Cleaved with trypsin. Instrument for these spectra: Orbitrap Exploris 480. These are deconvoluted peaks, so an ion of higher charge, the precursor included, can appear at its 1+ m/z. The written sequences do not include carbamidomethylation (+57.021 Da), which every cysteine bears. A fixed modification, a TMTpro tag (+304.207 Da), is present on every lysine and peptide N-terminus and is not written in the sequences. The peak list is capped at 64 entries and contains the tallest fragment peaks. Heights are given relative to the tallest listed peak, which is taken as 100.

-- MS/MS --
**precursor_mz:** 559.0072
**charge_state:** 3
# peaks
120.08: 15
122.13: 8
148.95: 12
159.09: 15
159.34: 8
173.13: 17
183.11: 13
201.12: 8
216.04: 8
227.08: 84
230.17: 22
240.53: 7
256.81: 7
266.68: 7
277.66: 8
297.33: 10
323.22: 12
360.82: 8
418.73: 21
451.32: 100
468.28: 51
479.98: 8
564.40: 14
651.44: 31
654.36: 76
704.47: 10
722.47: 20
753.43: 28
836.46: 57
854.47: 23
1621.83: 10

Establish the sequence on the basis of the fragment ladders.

A precursor at m/z 559.0072 with charge 3+ means a neutral mass of 1674.000 Da.

The y ions, taken from the C-terminus, build up from water plus a proton (19.018):
y1 451.32: +432.30 = K(+304.21)
y2 564.40: +113.08 = L/I
y3 651.44: +87.04 = S
y4 722.47: +71.03 = A
Last y ion to whole peptide (MH+): 952.54 = a stretch of undetermined residues

b series, read from the N-terminus, starting from a proton (1.007):
b1 468.28: +467.27 = Y with the terminal +304.21
b2 654.36: +186.08 = W
b3 753.43: +99.07 = V
b4 854.47: +101.04 = T

Across the two ladders, b 854.47 to the complement of y 722.47: 99.07 = V

Peptide matched to the spectrum: YWVTVASLK, computed mass 1674.000 Da. The masses do not tell L from I, so that choice is not read from the ladders.

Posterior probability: 0.99
Annotation: 451.32 [y1 +K]; 564.40 [y2 +L]; 651.44 [y3 +S]; 722.47 [y4 +A]; 468.28 [b1 +Y]; 654.36 [b2 +W]; 753.43 [b3 +V]; 854.47 [b4 +T]; 704.47 [y4-18]; 836.46 [b4-18]; 173.13 [int. VT-28]; 183.11 [int. VT-18]; 201.12 [int. VT]; 159.09 [imm(W)]